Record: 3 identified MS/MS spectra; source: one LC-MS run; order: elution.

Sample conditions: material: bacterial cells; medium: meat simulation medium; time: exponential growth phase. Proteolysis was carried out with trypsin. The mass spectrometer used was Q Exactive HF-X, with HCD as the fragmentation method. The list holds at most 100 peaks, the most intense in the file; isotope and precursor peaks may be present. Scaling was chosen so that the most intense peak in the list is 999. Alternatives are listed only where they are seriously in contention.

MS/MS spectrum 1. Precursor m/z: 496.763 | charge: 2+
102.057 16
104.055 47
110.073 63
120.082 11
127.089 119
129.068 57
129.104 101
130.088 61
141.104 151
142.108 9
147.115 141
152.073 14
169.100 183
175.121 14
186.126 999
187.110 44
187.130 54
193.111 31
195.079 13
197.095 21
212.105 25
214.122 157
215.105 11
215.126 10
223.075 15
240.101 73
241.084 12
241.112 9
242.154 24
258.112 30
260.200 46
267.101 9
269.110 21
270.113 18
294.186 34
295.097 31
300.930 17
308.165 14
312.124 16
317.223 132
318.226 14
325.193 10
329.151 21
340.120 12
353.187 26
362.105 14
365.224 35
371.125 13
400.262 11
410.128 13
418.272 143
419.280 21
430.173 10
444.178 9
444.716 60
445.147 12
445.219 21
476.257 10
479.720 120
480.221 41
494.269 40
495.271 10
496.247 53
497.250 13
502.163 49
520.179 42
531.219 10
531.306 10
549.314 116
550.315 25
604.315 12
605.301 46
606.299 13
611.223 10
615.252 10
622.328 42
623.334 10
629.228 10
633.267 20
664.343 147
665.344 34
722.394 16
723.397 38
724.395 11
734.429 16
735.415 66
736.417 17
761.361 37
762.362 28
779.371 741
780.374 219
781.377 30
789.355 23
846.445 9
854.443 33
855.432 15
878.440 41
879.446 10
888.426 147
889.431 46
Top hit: EQLQEAFK 0.90
Formula: C44H69N11O15
Bond coverage: 6 of 7
What each peak is:
a1: 102.06
imm F: 120.08
y1-H2O: 129.10
y1-NH3: 130.09
y1: 147.12
b2-H2O: 240.10
b2-NH3: 241.08
b2: 258.11
y2: 294.19
b3-H2O: 353.19
y3: 365.22
y4-H2O: 476.26
y4: 494.27
y4 iso1: 495.27
y5-H2O: 604.32
y5-NH3: 605.30
y5-NH3 iso1: 606.30
y5: 622.33
y5 iso1: 623.33
y6: 735.42
y6 iso1: 736.42
y7-NH3: 846.45
Likely also present: NVDDMTGLK (2+), giving b2 214.12, y2 260.20, y3 317.22, b3 329.15, y4 418.27, b4 444.18, y5 549.31, y6 664.34, y7 779.37, y8 878.44

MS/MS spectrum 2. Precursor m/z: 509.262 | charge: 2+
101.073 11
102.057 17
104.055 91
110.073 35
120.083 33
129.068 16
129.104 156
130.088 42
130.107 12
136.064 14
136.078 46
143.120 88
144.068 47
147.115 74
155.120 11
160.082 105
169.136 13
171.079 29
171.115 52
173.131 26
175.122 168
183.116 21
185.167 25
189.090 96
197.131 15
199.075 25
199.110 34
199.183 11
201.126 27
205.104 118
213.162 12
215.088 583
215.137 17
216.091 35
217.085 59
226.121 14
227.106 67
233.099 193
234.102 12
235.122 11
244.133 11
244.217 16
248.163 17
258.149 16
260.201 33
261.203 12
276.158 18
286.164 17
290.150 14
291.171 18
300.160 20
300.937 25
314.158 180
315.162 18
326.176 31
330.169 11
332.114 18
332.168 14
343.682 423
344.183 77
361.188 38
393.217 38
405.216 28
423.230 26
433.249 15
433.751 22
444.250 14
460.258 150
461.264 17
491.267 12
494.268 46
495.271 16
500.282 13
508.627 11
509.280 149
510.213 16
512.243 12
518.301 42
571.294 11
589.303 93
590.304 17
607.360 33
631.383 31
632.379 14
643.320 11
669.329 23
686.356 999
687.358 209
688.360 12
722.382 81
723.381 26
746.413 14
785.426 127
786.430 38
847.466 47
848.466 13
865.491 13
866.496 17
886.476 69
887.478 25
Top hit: MTVPEVADR 0.99
Formula: C42H72N12O15S
Bond coverage: 8 of 8
What each peak is:
imm E: 102.06
imm M: 104.06
int VA-CO: 143.12
int VP-CO: 169.14
int VA: 171.12
int TV-CO: 173.13
y1: 175.12
int TV-H2O: 183.12
int VP: 197.13
int PE-CO: 199.11
int TV: 201.13
a2: 205.10
b2-H2O: 215.09
b2-H2O iso1: 216.09
int PE: 227.11
b2: 233.10
b2 iso1: 234.10
y2: 290.15
int EVA: 300.16
b3-H2O: 314.16
b3-H2O iso1: 315.16
int VPE: 326.18
b3: 332.17
y6++: 343.68
y6++ iso1: 344.18
y3: 361.19
y7++: 393.22
y4: 460.26
y4 iso1: 461.26
int PEVAD: 512.24
y5-H2O: 571.29
y5: 589.30
y5 iso1: 590.30
y6-NH3: 669.33
y6: 686.36
y6 iso1: 687.36
y6 iso2: 688.36
y7: 785.43
y7 iso1: 786.43
y8: 886.48
y8 iso1: 887.48

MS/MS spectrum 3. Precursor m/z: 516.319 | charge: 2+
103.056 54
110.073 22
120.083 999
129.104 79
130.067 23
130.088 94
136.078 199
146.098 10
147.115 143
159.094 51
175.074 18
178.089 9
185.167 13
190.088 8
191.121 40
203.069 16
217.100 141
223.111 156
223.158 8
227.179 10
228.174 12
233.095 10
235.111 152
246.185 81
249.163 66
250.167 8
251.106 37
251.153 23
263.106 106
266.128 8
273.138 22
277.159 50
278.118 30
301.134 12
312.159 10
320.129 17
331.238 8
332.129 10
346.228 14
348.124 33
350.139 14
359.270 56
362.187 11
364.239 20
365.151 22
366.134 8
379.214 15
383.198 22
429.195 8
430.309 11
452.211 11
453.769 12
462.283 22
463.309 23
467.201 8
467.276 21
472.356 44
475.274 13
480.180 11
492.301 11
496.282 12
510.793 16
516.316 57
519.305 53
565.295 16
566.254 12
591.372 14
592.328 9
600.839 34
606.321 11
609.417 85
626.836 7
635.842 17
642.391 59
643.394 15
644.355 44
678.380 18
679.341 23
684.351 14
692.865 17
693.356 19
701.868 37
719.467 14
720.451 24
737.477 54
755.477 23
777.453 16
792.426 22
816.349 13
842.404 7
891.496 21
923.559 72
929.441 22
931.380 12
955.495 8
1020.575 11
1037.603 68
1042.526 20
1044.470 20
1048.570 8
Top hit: LYIPDVAIK 0.95
Formula: C50H82N10O13
Bond coverage: 5 of 8
What each peak is:
y1-H2O: 129.10
y1-NH3: 130.09
imm Y: 136.08
y1: 147.12
a2: 249.16
a2 iso1: 250.17
b2: 277.16
y3: 331.24
y4: 430.31
prec++: 516.32
y6: 642.39
y6 iso1: 643.39
y7: 755.48